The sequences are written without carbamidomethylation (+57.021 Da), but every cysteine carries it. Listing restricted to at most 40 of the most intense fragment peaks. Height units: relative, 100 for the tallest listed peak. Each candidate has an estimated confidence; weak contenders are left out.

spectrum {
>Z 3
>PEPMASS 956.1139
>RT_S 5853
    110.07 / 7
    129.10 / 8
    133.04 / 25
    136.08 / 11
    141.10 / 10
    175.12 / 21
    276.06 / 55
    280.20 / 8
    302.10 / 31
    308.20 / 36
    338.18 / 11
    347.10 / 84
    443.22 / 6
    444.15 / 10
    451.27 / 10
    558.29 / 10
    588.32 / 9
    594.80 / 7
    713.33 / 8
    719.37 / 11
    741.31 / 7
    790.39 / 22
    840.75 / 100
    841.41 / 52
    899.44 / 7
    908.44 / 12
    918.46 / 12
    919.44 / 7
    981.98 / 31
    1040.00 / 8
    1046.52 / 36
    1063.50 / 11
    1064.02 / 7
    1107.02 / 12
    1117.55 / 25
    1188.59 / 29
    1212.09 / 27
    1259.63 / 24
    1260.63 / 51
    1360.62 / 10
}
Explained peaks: immonium H at 110.07; a1 at 133.04; immonium Y at 136.08; y1 at 175.12; b2 at 276.06; int(PPI) at 308.20; y2 at 338.18; b3 at 347.10; b4 at 444.15; y3 at 451.27; int(PPISY) at 558.29; y4 at 588.32; y10(2+) at 594.80; a7 at 713.33; y5 at 719.37; b7 at 741.31; y6 at 790.39; y22(3+) at 840.75; y7 at 918.46; y17(2+) at 981.98; y8 at 1046.52; y18(2+) at 1063.50; y19(2+) at 1107.02; y9 at 1117.55; y10 at 1188.59; y21(2+) at 1212.09; y11 at 1259.63; y22(2+) at 1260.63
Best candidate: CDAPPISYPDQYSLAAAQQAMHLYR (confidence 99%)
Precursor error: -0.5 ppm
Cleavages seen: 17 of 24
Protein: GBF-interacting protein 1 (GIP1, Q8VZS6)
Protein positions: 362-386
Species: Arabidopsis thaliana
Neutral mass: 2865.320 Da

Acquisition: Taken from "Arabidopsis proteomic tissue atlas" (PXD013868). The sample was taken from Arabidopsis thaliana. Conditions of this sample: strain: Columbia-0; genotype: wild type. Proteins were proteolysed with trypsin. Precursors were fragmented using HCD; instrument: Q Exactive HF.